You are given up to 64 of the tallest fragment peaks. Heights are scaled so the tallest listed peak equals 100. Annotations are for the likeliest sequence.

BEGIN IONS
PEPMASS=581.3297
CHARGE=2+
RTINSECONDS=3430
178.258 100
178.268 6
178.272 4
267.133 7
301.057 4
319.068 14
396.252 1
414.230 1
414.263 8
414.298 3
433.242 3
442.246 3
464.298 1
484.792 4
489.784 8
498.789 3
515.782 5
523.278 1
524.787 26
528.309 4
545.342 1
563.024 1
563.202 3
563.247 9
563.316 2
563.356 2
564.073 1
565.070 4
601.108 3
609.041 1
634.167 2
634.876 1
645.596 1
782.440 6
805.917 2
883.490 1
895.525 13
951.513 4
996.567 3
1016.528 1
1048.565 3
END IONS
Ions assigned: 267.133 is y_2 +TF; 951.513 is y_8; 1048.565 is y_9 +P; 524.787 is y_9 2+; 782.440 is b_7; 895.525 is b_8 +L; 996.567 is b_9 +T; 498.789 is b_9 2+; 515.782 is y_9-H2O 2+; 489.784 is b_9-H2O 2+
Candidate peptides: {"IPNSKEILTF": "99%"}
PTMs: none
Formula: C54H88N12O16
Calculated monoisotopic mass: 1160.6441 Da
Precursor mass error: +0.6 ppm
Share of listed intensity explained: 29%
Cleavages seen: 5 of 9
Species: Homo sapiens
Measured neutral mass: 1160.645 Da
Stretches of unproven order: N3-I7

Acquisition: The sample originates from Homo sapiens. Immunopeptidomics atlas of medulloblastoma: HLA class I and class II peptides were immunoprecipitated from tumors of patients and sequenced by LC-MS/MS to find tumor-associated antigens, compared against a benign immunopeptidome database and integrated with transcriptomic and epigenetic data. Each tumor gives HLA class I and, for some, class II eluates, often with repeated injections. Sample conditions: material: brain tumor tissue; clinical group: medulloblastoma; extract: HLA class I immunoprecipitation (W6/32). Enzyme: none (no digestion step). How were the spectra acquired? On Orbitrap Fusion Lumos, using CID.